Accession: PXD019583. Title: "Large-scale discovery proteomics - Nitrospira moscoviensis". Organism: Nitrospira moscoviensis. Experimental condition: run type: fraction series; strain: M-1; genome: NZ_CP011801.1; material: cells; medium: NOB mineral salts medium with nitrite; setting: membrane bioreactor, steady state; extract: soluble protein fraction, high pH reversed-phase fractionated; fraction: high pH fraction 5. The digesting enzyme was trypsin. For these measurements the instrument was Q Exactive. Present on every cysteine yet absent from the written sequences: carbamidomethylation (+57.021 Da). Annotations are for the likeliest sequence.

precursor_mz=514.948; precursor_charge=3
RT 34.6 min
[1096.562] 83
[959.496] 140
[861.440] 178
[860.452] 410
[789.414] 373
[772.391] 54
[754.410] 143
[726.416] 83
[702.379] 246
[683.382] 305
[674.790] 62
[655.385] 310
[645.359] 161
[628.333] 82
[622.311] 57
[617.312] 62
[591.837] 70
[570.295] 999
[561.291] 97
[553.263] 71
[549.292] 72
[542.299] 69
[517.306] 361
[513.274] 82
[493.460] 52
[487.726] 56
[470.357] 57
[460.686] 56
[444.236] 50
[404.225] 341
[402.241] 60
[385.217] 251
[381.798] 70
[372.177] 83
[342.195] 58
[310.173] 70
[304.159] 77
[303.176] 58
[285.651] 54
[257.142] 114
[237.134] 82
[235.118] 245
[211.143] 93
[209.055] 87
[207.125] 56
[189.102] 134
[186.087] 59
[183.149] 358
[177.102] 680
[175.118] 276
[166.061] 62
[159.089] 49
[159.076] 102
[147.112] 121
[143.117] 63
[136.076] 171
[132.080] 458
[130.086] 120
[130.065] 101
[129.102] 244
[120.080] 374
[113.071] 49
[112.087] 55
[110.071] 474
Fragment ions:
y1	175.118
y2	303.176
y3	404.225
y4	517.306
y5	645.359
y6	702.379
y7	789.414
y8	860.452
b3	385.217
b4	513.274
b4(2+)	257.142
b5	570.295
b5(2+)	285.651
b6	683.382
b6(2+)	342.195
b7	754.410
y5-NH3	628.333
y7-NH3	772.391
b5-NH3	553.263
a5	542.299
a6	655.385
a7	726.416
int AS	159.076
int QG	186.087
imm. R-NH3	112.087
Sequence: RIDQGIASGQLTQR [almost certain, 99%]
Formula: C63H111N23O22; Matched intensity: 48%; Species: Nitrospira moscoviensis